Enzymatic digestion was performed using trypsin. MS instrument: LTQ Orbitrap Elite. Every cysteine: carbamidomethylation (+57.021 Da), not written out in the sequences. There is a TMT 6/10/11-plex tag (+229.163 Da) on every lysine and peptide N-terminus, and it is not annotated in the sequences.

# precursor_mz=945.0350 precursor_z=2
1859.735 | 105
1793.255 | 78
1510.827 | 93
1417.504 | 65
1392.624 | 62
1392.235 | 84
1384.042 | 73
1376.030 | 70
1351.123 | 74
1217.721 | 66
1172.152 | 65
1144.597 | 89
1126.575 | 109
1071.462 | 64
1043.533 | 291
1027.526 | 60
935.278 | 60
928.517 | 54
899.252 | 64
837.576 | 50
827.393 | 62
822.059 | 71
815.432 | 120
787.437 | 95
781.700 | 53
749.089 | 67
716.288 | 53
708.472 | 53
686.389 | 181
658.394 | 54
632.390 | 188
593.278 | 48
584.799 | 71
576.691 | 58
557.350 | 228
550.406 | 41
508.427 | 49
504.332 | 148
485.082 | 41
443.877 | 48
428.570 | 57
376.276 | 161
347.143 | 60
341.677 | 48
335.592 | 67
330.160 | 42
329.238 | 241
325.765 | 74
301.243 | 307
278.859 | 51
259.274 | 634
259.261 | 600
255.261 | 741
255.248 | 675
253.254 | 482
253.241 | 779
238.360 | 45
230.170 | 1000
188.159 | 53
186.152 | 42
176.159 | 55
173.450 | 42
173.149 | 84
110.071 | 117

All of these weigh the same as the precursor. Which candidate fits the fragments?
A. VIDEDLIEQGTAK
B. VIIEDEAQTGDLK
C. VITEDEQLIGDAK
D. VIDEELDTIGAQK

D
Series b and y, matched ions: 4 for A, 3 for B, 3 for C and 10 for D.

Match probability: 99%
Assigned peaks: 230.170 (cleaved tag), 301.243 (a1), 1043.533 (b7), 329.238 (b1), 557.350 (b3), 632.390 (y4), 686.389 (b4), 376.276 (y1), 504.332 (y2), 815.432 (b5), 1126.575 (b8-H2O), 787.437 (a5), 1144.597 (b8), 928.517 (b6), 658.394 (a4)